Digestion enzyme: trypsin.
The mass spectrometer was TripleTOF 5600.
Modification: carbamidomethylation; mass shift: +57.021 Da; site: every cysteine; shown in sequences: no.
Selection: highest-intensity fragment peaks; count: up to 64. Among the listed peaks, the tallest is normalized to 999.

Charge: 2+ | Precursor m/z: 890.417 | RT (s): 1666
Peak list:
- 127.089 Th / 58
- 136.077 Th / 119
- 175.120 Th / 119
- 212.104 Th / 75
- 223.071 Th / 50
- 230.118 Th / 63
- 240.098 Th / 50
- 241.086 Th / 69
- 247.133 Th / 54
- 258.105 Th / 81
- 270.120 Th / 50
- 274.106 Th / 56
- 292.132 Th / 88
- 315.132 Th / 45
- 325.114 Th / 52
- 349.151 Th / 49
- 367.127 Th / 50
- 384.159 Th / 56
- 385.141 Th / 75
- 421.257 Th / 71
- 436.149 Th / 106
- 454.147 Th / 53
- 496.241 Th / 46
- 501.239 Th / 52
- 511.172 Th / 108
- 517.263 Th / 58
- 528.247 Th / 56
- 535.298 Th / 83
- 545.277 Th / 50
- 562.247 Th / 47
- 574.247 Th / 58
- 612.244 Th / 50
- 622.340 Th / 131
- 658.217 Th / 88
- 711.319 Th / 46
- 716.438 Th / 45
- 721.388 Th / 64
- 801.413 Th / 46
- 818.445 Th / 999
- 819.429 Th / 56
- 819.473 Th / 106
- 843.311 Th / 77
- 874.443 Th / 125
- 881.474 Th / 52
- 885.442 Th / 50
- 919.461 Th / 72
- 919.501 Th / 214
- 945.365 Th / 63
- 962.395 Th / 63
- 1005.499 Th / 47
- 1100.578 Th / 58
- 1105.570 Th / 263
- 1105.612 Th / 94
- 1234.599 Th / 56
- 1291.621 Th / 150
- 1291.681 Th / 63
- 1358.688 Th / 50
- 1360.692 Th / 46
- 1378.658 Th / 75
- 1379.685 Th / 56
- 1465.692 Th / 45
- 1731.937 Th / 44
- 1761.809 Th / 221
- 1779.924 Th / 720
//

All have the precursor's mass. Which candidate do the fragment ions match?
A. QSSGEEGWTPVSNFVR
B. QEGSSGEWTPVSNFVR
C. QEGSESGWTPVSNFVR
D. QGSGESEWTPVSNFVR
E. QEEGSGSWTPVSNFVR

Which one? B, QEGSSGEWTPVSNFVR.

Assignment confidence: very high
Fragment matches: 175.120 y1; 421.257 y3; 535.298 y4; 622.340 y5; 721.388 y6; 818.445 y7; 919.501 y8; 1105.570 y9; 1234.599 y10; 1291.621 y11; 1378.658 y12; 1465.692 y13; 258.105 b2; 315.132 b3; 962.395 b9; 801.413 y7-NH3; 240.098 b2-H2O; 241.086 b2-NH3; 385.141 b4-NH3; 658.217 b7-NH3; 843.311 b8-H2O; 945.365 b9-NH3; 230.118 a2; 349.151 internal SNF